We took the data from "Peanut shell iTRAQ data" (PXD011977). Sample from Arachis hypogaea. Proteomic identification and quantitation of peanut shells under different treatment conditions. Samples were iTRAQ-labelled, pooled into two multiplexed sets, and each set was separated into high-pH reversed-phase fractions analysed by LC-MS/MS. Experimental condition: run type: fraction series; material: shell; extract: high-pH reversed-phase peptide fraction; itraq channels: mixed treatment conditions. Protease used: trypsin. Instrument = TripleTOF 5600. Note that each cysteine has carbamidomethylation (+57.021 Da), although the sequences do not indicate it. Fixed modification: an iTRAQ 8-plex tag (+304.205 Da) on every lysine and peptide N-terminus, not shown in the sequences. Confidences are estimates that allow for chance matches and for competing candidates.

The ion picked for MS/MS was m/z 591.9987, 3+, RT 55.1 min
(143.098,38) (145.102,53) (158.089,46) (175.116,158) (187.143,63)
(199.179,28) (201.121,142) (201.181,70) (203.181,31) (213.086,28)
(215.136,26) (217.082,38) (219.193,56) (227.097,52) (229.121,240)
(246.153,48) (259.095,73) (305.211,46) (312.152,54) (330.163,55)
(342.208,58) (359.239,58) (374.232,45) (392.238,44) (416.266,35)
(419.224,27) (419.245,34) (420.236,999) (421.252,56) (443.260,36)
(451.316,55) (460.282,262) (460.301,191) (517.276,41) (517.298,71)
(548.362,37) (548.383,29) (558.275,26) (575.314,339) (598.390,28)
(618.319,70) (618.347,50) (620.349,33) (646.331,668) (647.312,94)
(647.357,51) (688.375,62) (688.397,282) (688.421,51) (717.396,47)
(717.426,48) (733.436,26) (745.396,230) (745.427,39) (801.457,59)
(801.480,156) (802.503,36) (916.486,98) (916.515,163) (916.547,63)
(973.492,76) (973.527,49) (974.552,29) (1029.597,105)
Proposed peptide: DPEVIDILDTLAR
Reliability: 0.99
Also possible: nothing close
Calculated monoisotopic mass: 1772.9827 Da
Share of listed intensity explained: 63%
Bonds covered: 12 of 12
Protein: UspA domain-containing protein (Ahy_A07g032222, A0A445C6I5)
Location: 82-94
Neutral mass: 1772.974 Da
Order not fixed by the main ion series: none
Annotation: 175.116 = y1, 246.153 = y2, 359.239 = y3, 460.282 = y4, 575.314 = y5, 688.397 = y6, 801.480 = y7, 916.515 = y8, 1029.597 = y9, 420.236 = b1, 517.298 = b2, 646.331 = b3, 745.396 = b4, 973.527 = b6, 158.089 = y1-NH3, 342.208 = y3-NH3, 443.260 = y4-NH3, 620.349 = y11-H2O 2+, 392.238 = a1, 618.347 = a3, 217.082 = internal DT, 312.152 = internal LDT-H2O, 330.163 = internal LDT, 305.211 = whole tag